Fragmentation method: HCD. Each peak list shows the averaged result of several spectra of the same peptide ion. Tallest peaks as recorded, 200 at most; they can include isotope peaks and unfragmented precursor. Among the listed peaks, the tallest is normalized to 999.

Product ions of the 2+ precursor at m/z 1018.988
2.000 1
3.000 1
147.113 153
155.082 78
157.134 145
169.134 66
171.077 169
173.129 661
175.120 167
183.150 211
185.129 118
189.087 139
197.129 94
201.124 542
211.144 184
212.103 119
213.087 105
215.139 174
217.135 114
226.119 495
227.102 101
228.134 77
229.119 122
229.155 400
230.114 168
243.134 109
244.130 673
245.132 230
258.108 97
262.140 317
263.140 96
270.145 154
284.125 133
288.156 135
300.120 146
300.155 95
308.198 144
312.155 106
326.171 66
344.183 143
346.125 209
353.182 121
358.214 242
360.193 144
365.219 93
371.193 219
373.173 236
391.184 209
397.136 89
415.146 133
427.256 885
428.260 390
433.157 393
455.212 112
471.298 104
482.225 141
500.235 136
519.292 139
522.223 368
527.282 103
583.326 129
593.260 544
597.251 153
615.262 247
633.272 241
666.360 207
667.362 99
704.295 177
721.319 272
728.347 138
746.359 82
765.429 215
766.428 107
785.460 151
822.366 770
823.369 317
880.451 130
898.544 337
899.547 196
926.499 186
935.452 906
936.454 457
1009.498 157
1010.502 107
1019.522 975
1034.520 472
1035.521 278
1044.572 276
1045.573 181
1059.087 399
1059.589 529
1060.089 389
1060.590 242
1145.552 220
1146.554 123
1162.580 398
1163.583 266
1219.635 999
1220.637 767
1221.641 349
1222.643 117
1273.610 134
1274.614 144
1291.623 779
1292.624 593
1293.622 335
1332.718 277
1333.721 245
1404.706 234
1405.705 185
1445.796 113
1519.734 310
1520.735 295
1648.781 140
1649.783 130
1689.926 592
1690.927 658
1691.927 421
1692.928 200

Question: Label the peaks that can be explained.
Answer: 935.45 -> y8; 1291.62 -> y11; 822.37 -> y7; 244.13 -> y2-H2O; 173.13 -> a2; 1292.62 -> y11 isotope; 593.26 -> y5; 201.12 -> b2; 1034.52 -> y9; 936.45 -> y8 isotope; 1162.58 -> y10; 433.16 -> int. STED; 522.22 -> y4; 1293.62 -> y11 2nd isotope; 262.14 -> y2; 823.37 -> y7 isotope; 1519.73 -> y13; 1520.74 -> y13 isotope; 1035.52 -> y9 isotope; 721.32 -> y6; 1163.58 -> y10 isotope; 615.26 -> b6-H2O; 633.27 -> b6; 373.17 -> y3-H2O; 1404.71 -> y12; 245.13 -> y2-H2O isotope; 1145.55 -> y10-NH3; 371.19 -> b4-H2O; 391.18 -> y3; 346.13 -> int. TED; 1405.71 -> y12 isotope; 704.30 -> y6-NH3; 215.14 -> int. LT; 171.08 -> int. ST-H2O; 230.11 -> int. TQ; 270.15 -> b3-H2O; 147.11 -> y1; 1274.61 -> y11-H2O isotope; 1648.78 -> y14; 189.09 -> int. ST; 728.35 -> b7-H2O; 500.24 -> b5-H2O; 288.16 -> b3; 1273.61 -> y11-H2O; 1649.78 -> y14 isotope; 1146.55 -> y10-NH3 isotope; 229.12 -> int. DI; 212.10 -> int. TQ-H2O; 243.13 -> int. IE; 258.11 -> int. EQ; 263.14 -> y2 isotope; 197.13 -> int. LT-H2O; 746.36 -> b7; 228.13 -> int. QV

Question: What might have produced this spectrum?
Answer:
- SLSTEDIEQVLTQAMEDK, 0.99

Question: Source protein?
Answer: Replication-associated recombination protein A (rarA, P0AAZ4), residues 164 to 181.

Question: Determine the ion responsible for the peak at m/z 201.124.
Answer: m/z 201.124 corresponds to b2, i.e. the first 2 residues (SL), charge 1+.